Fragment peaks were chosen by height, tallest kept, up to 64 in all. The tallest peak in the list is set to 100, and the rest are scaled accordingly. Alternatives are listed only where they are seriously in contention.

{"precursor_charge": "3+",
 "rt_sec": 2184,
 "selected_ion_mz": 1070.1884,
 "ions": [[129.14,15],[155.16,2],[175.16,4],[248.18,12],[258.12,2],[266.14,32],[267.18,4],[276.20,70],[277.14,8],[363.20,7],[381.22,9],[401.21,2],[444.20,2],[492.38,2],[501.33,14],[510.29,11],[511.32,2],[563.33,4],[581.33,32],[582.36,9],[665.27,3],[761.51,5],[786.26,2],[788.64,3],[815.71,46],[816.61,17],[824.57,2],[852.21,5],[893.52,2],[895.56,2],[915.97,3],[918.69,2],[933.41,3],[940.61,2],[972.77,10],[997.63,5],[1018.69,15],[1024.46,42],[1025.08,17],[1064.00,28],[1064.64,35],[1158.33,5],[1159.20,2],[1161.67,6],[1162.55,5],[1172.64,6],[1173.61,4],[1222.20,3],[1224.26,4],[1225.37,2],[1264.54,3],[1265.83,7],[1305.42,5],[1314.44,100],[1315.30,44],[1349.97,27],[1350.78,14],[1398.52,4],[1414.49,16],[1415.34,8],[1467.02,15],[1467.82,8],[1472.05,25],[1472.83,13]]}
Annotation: 175.16 -> y1 +R | 276.20 -> y2 +T | 761.51 -> y7 | 1172.64 -> y12 | 852.21 -> y17 2+ | 915.97 -> y18 2+ +Q | 972.77 -> y19 2+ +L | 1158.33 -> y22 2+ +ELE | 1222.20 -> y23 2+ +Q | 1265.83 -> y24 2+ +S | 1314.44 -> y25 2+ +P | 1349.97 -> y26 2+ +A | 1414.49 -> y27 2+ +E | 1472.05 -> y28 2+ +D | 1024.46 -> y29 3+ +K | 266.14 -> b2 +HK | 381.22 -> b3 +D | 510.29 -> b4 +E | 581.33 -> b5 +A | 893.52 -> b8 +PSQ | 1264.54 -> b11 +ELE | 918.69 -> b16 2+ | 1224.26 -> b23 2+ | 1467.02 -> b28 2+ | 258.12 -> y2-H2O | 248.18 -> b2-H2O | 363.20 -> b3-H2O | 563.33 -> b5-H2O | 1018.69 -> b18 2+ or y10 | 1064.00 -> parent-H2O 3+ | 511.32 -> b4 iso1 | 582.36 -> b5 iso1 | 1173.61 -> y12 iso1
Leading candidate: HKDEAPSQELELQSSRAEGPGAEASVLDTR with an M+1 precursor
Confidence: very likely
Mods: none
Formula: C132H215N41O52
Calculated mass: 3206.5440 Da
Protein's organism: Mus musculus
Order not fixed by the main ion series: E9-E11, S14-R16, A17-E18, G19-E23, A24-D28

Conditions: Sample from Mus musculus. Sample details: strain: TX1072 female embryonic stem cell line or derived clone; material: embryonic stem cell nuclear extract; extract: anti-FLAG immunoprecipitation, on-bead digest. Digestion of the proteins employed trypsin. The mass spectrometer used was Orbitrap Fusion, with HCD as the fragmentation method. Fragment masses are of low resolution, good to about 0.5 m/z.